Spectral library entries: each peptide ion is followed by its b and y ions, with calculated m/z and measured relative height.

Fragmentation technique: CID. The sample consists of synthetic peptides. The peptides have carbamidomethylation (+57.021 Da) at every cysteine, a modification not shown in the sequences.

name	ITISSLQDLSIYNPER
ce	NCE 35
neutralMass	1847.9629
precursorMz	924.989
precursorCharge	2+
304.1616 / 9 <y2>,
328.2231 / 4 <b3>,
401.2143 / 424 <y3>,
415.2551 / 19 <b4>,
496.2640 / 7 <y8(2+)>,
502.2871 / 20 <b5>,
515.2573 / 552 <y4>,
615.3712 / 42 <b6>,
617.8068 / 6 <y10(2+)>,
674.3488 / 4 <y11(2+)>,
678.3206 / 1000 <y5>,
717.8648 / 6 <y12(2+)>,
743.4298 / 68 <b7>,
761.3808 / 35 <y13(2+)>,
791.4046 / 441 <y6>,
817.9229 / 108 <y14(2+)>,
858.4567 / 129 <b8>,
868.4467 / 10 <y15(2+)>,
878.4366 / 720 <y7>,
971.5408 / 112 <b9>,
991.5208 / 200 <y8>,
1058.5729 / 61 <b10>,
1106.5476 / 344 <y9>,
1171.6569 / 84 <b11>,
1234.6062 / 381 <y10>,
1334.7202 / 122 <b12>,
1347.6903 / 116 <y11>,
1434.7223 / 107 <y12>,
1448.7632 / 232 <b13>,
1521.7544 / 98 <y13>,
1545.8159 / 5 <b14>,
1634.8384 / 13 <y14>,
1674.8585 / 23 <b15>
END

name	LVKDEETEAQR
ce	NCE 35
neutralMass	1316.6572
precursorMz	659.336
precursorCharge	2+
213.1598 / 8 <b2>,
293.1658 / 1 <b5(2+)>,
303.1775 / 17 <y2>,
341.2547 / 12 <b3>,
367.1774 / 1 <y6(2+)>,
374.2146 / 88 <y3>,
408.2109 / 1 <b7(2+)>,
456.2816 / 99 <b4>,
472.7322 / 2 <b8(2+)>,
489.2122 / 1 <y8(2+)>,
503.2572 / 60 <y4>,
508.2508 / 1 <b9(2+)>,
553.2596 / 1000 <y9(2+)>,
572.2800 / 1 <b10(2+)>,
585.3243 / 61 <b5>,
602.7938 / 193 <y10(2+)>,
604.3049 / 178 <y5>,
714.3668 / 66 <b6>,
733.3475 / 172 <y6>,
815.4146 / 19 <b7>,
862.3901 / 245 <y7>,
944.4571 / 49 <b8>,
977.4171 / 536 <y8>,
1015.4942 / 14 <b9>,
1105.5120 / 186 <y9>,
1143.5529 / 38 <b10>,
1204.5804 / 3 <y10>
END

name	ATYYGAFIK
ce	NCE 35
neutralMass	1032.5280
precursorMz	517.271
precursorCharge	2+
147.1128 / 6 <y1>,
173.0921 / 179 <b2>,
260.1969 / 42 <y2>,
336.1554 / 60 <b3>,
407.2653 / 78 <y3>,
431.2289 / 618 <y7(2+)>,
478.3024 / 124 <y4>,
481.7527 / 71 <y8(2+)>,
499.2187 / 219 <b4>,
535.3239 / 466 <y5>,
556.2402 / 20 <b5>,
627.2773 / 39 <b6>,
698.3872 / 598 <y6>,
774.3457 / 43 <b7>,
861.4505 / 1000 <y7>,
887.4298 / 120 <b8>,
962.4982 / 20 <y8>
END

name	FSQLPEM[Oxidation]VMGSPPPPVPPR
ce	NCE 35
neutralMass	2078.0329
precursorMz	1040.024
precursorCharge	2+
363.1663 / 23 <b3>,
369.2245 / 183 <y3>,
468.2929 / 3 <y4>,
472.2716 / 6 <y9(2+)>,
476.2504 / 37 <b4>,
500.7823 / 4 <y10(2+)>,
565.3456 / 21 <y5>,
566.3026 / 4 <y11(2+)>,
573.3031 / 1 <b5>,
662.3984 / 45 <y6>,
689.3545 / 13 <y13(2+)>,
702.3457 / 8 <b6>,
759.4512 / 107 <y7>,
802.4022 / 254 <y15(2+)>,
849.3811 / 31 <b7>,
856.5040 / 1000 <y8>,
858.9442 / 142 <y16(2+)>,
922.9735 / 61 <y17(2+)>,
943.5359 / 75 <y9>,
948.4495 / 61 <b8>,
966.4895 / 25 <y18(2+)>,
1000.5574 / 187 <y10>,
1079.4900 / 76 <b9>,
1131.5979 / 142 <y11>,
1136.5115 / 48 <b10>,
1223.5435 / 437 <b11>,
1230.6664 / 48 <y12>,
1320.5963 / 37 <b12>,
1377.7018 / 26 <y13>,
1417.6490 / 18 <b13>,
1506.7444 / 10 <y14>,
1514.7018 / 5 <b14>,
1603.7971 / 263 <y15>,
1611.7545 / 2 <b15>,
1710.8230 / 253 <b16>,
1716.8811 / 10 <y16>,
1807.8757 / 5 <b17>,
1904.9285 / 12 <b18>
END

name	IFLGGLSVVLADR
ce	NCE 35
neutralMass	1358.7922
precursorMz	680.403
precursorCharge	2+
261.1598 / 343 <b2>,
290.1459 / 137 <y2>,
361.1830 / 366 <y3>,
374.2438 / 145 <b3>,
380.2216 / 1 <y7(2+)>,
431.2653 / 77 <b4>,
465.2744 / 8 <y9(2+)>,
474.2671 / 479 <y4>,
488.2867 / 170 <b5>,
550.3271 / 734 <y11(2+)>,
573.3355 / 758 <y5>,
601.3708 / 501 <b6>,
623.8613 / 165 <y12(2+)>,
672.4039 / 1000 <y6>,
688.4028 / 62 <b7>,
759.4359 / 937 <y7>,
787.4713 / 238 <b8>,
872.5200 / 212 <y8>,
886.5397 / 230 <b9>,
929.5414 / 313 <y9>,
986.5629 / 866 <y10>,
999.6237 / 224 <b10>,
1070.6609 / 74 <b11>,
1099.6470 / 721 <y11>,
1185.6877 / 56 <b12>,
1246.7155 / 30 <y12>
END

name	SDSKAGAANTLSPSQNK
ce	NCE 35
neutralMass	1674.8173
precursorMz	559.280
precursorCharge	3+
195.1108 / 1 <y3(2+)>,
203.0663 / 20 <b2>,
245.1188 / 2 <b5(2+)>,
261.1557 / 23 <y2>,
287.1532 / 115 <y5(2+)>,
290.0983 / 6 <b3>,
309.1481 / 2 <b7(2+)>,
330.6692 / 97 <y6(2+)>,
344.6667 / 6 <b8(2+)>,
387.2112 / 52 <y7(2+)>,
389.2143 / 13 <y3>,
401.6881 / 29 <b9(2+)>,
418.1932 / 37 <b4>,
437.7351 / 34 <y8(2+)>,
452.2120 / 211 <b10(2+)>,
476.2463 / 45 <y4>,
489.2303 / 17 <b5>,
494.7565 / 216 <y9(2+)>,
508.7540 / 711 <b11(2+)>,
530.2751 / 31 <y10(2+)>,
552.2700 / 98 <b12(2+)>,
573.2991 / 536 <y5>,
594.3044 / 9 <y12(2+)>,
600.7964 / 26 <b13(2+)>,
617.2889 / 33 <b7>,
629.8229 / 12 <y13(2+)>,
644.3124 / 26 <b14(2+)>,
660.3311 / 1000 <y6>,
688.3260 / 58 <b8>,
693.8704 / 15 <y14(2+)>,
708.3417 / 23 <b15(2+)>,
737.3864 / 64 <y15(2+)>,
765.3632 / 41 <b16(2+)>,
773.4152 / 141 <y7>,
794.8999 / 4 <y16(2+)>,
802.3690 / 88 <b9>,
874.4629 / 17 <y8>,
903.4166 / 73 <b10>,
988.5058 / 8 <y9>,
1016.5007 / 38 <b11>,
1059.5430 / 1 <y10>,
1103.5327 / 28 <b12>,
1200.5854 / 1 <b13>
END

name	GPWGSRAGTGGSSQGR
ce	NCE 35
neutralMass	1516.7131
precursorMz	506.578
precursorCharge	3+
155.0815 / 28 <b2>,
175.1190 / 3 <y1>,
224.1192 / 2 <y4(2+)>,
232.1404 / 9 <y2>,
267.6352 / 6 <y5(2+)>,
296.1459 / 4 <y6(2+)>,
321.1613 / 12 <b6(2+)>,
324.6566 / 14 <y7(2+)>,
341.1608 / 128 <b3>,
356.6799 / 15 <b7(2+)>,
360.1990 / 15 <y3>,
375.1805 / 21 <y8(2+)>,
385.1906 / 15 <b8(2+)>,
398.1823 / 48 <b4>,
403.6912 / 4 <y9(2+)>,
435.7145 / 35 <b9(2+)>,
439.2097 / 9 <y10(2+)>,
447.2310 / 46 <y4>,
464.2252 / 33 <b10(2+)>,
485.2143 / 39 <b5>,
492.7359 / 24 <b11(2+)>,
517.2603 / 42 <y11(2+)>,
534.2631 / 37 <y5>,
536.2520 / 23 <b12(2+)>,
560.7763 / 179 <y12(2+)>,
579.7679 / 6 <b13(2+)>,
589.2870 / 1000 <y13(2+)>,
591.2845 / 79 <y6>,
641.3154 / 24 <b6>,
643.7972 / 5 <b14(2+)>,
648.3060 / 71 <y7>,
672.3080 / 10 <b15(2+)>,
682.3267 / 904 <y14(2+)>,
712.3525 / 12 <b7>,
749.3536 / 13 <y8>,
769.3740 / 12 <b8>,
806.3751 / 11 <y9>,
870.4217 / 15 <b9>,
877.4122 / 5 <y10>,
927.4431 / 3 <b10>,
984.4646 / 3 <b11>,
1071.4966 / 1 <b12>,
1158.5287 / 1 <b13>
END

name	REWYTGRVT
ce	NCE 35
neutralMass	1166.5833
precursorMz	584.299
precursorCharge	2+
219.1339 / 15 <y2>,
286.1510 / 62 <b2>,
318.1505 / 2 <b4(2+)>,
368.6743 / 5 <b5(2+)>,
375.2350 / 4 <y3>,
397.1850 / 8 <b6(2+)>,
432.2565 / 23 <y4>,
441.7271 / 2 <y7(2+)>,
472.2303 / 36 <b3>,
475.2356 / 1000 <b7(2+)>,
506.2484 / 1 <y8(2+)>,
524.7698 / 288 <b8(2+)>,
635.2936 / 94 <b4>,
696.3675 / 51 <y6>,
736.3413 / 78 <b5>,
793.3628 / 49 <b6>,
882.4468 / 156 <y7>,
949.4639 / 20 <b7>,
1011.4894 / 102 <y8>,
1048.5323 / 3 <b8>
END